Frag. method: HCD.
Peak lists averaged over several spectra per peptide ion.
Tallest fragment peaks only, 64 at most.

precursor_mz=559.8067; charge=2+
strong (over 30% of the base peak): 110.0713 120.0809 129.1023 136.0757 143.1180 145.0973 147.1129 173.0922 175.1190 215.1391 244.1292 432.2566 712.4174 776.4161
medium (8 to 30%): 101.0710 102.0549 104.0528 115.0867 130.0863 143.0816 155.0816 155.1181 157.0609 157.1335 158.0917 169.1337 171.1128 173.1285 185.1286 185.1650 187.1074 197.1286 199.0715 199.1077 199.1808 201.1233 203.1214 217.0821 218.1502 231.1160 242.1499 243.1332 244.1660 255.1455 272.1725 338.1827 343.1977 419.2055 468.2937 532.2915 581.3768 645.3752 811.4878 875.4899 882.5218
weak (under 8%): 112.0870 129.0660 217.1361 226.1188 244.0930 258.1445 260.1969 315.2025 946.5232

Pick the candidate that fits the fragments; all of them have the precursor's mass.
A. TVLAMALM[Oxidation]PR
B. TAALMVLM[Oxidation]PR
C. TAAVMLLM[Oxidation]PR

Which one? C, TAAVMLLM[Oxidation]PR.

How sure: 99%
Ion assignments:
104.0528	imm M
112.0870	imm R-NH3
145.0973	a2
155.0816	b2-H2O
158.0917	y1-NH3
173.0922	b2
175.1190	y1
226.1188	b3-H2O
242.1499	internal AAV
244.1292	b3
255.1455	y2-NH3
272.1725	y2
315.2025	a4
343.1977	b4
419.2055	y3
468.2937	y4-CH4SO
532.2915	y4
581.3768	y5-CH4SO
645.3752	y5
712.4174	y6-CH4SO
776.4161	y6
811.4878	y7-CH4SO
875.4899	y7
882.5218	y8-CH4SO
946.5232	y8